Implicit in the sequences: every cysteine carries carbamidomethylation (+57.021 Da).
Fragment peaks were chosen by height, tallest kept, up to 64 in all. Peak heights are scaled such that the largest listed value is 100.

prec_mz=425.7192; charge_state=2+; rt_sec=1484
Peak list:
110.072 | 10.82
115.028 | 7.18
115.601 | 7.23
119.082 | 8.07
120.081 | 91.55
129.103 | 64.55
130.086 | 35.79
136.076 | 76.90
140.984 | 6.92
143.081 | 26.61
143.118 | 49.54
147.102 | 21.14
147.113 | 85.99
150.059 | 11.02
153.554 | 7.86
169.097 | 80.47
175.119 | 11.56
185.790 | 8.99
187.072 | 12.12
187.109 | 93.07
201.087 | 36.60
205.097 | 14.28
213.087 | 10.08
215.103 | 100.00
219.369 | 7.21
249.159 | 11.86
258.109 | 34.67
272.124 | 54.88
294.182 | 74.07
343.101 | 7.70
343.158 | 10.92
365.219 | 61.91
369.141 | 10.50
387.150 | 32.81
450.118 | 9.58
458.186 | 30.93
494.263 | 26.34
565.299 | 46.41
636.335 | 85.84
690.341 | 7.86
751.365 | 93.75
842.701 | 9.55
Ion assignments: 147.113 = y1; 294.182 = y2; 365.219 = y3; 494.263 = y4; 565.299 = y5; 636.335 = y6; 751.365 = y7; 215.103 = b2; 129.103 = y1-H2O; 130.086 = y1-NH3; 187.109 = a2; 143.081 = internal-AA; 187.072 = internal-DA; 201.087 = internal-AE; 258.109 = internal-DAA; 272.124 = internal-AAE; 387.150 = internal-DAAE; 120.081 = imm F
Matches:
1. VDAAEAFK, probability 0.99
Chemical formula: C38H59N9O13
Monoisotopic mass: 849.4232 Da

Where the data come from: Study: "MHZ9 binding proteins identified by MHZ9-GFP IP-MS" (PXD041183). Sampled organism(s): Oryza sativa. The sample: material: etiolated seedlings; treatment: ethylene; dose: 10 μL/L; time: 8 h ethylene, 2-day-old seedlings; extract: GFP-Trap immunoprecipitation. Cleaved with trypsin. MS used: Q Exactive.